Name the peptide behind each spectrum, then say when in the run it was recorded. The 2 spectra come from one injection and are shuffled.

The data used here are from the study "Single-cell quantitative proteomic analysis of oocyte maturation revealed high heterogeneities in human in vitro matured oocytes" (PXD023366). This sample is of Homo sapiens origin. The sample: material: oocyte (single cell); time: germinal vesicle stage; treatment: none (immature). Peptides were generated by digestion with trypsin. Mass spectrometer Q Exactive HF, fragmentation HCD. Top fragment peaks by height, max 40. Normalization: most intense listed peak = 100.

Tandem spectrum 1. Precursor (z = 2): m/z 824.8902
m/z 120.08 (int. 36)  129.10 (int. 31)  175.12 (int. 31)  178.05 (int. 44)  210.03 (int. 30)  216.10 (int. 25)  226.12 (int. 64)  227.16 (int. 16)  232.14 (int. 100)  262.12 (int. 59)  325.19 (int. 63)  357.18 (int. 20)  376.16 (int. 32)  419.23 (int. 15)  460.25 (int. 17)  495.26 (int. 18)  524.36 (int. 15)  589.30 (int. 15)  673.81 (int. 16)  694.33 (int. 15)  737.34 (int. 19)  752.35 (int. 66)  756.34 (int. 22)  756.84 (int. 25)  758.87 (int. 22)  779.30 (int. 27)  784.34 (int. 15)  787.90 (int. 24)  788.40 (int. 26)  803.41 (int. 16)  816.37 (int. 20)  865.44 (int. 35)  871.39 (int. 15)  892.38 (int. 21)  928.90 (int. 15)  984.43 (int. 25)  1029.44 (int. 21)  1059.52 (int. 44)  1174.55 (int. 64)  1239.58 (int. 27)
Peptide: FNNVDGHLYELDGR, probability 99%
Annotated peaks: 120.08 [immonium F]; 175.12 [y1]; 232.14 [y2]; 262.12 [b2]; 376.16 [b3]; 460.25 [y4]; 589.30 [y5]; 694.33 [y12 2+]; 752.35 [y6]; 756.34 [a7]; 784.34 [b7]; 816.37 [p-NH3 2+]; 865.44 [y7]; 1059.52 [y9]; 1174.55 [y10]
Elution time: 30.0 minutes

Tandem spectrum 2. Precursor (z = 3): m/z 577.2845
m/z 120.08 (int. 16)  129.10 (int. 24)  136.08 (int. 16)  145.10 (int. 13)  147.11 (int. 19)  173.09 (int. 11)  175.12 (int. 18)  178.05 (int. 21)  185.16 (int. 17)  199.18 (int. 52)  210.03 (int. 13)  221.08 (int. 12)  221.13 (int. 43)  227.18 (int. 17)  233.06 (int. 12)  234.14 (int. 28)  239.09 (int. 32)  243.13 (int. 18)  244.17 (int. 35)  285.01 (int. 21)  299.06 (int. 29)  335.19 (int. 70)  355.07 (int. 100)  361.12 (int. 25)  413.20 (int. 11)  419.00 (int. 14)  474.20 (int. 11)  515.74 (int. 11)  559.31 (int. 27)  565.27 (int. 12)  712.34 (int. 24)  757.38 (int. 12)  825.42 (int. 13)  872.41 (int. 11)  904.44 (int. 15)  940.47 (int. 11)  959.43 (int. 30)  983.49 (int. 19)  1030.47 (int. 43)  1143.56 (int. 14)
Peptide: ILCEQIASDTCHLQR, probability 99%
Annotated peaks: 175.12 [y1]; 199.18 [a2]; 227.18 [b2]; 361.12 [internal-CEQ]; 474.20 [internal-LCEQ]; 515.74 [y9 2+]; 757.38 [y6]; 872.41 [y7]; 959.43 [y8]; 1030.47 [y9]; 1143.56 [y10]
Elution time: 36.8 minutes